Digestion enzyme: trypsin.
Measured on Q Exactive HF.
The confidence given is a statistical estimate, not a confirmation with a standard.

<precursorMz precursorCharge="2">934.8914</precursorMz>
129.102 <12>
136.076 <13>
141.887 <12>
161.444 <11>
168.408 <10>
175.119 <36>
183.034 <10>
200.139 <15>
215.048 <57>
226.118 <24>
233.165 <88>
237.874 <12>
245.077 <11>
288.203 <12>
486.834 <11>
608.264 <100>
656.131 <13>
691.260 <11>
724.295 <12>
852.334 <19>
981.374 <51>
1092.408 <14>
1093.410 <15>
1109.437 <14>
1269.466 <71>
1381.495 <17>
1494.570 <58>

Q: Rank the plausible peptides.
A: FINPQC[Carbamidomethyl]QEEDC[Carbamidomethyl]C[Carbamidomethyl]IR [confident]

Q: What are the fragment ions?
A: 608.264 y4; 233.165 a2; 1269.466 y9; 1494.570 y11; 981.374 y7; 175.119 y1; 226.118 internal PQ; 852.334 y6; 1093.410 y8-17 M+1; 1092.408 y8-17; 1109.437 y8; 288.203 y2; 245.077 internal ED

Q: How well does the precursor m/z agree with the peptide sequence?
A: The m/z calculates to 934.8898, so the error is +1.7 ppm.

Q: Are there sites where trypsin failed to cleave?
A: The peptide contains none.

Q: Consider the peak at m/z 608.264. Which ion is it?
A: m/z 608.264 is assigned as y4, that is, the last 4 residues (CCIR), charge 1+.

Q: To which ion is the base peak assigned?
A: The identity of the m/z 608.264 peak is y4: the last 4 residues (CCIR), charge 1+.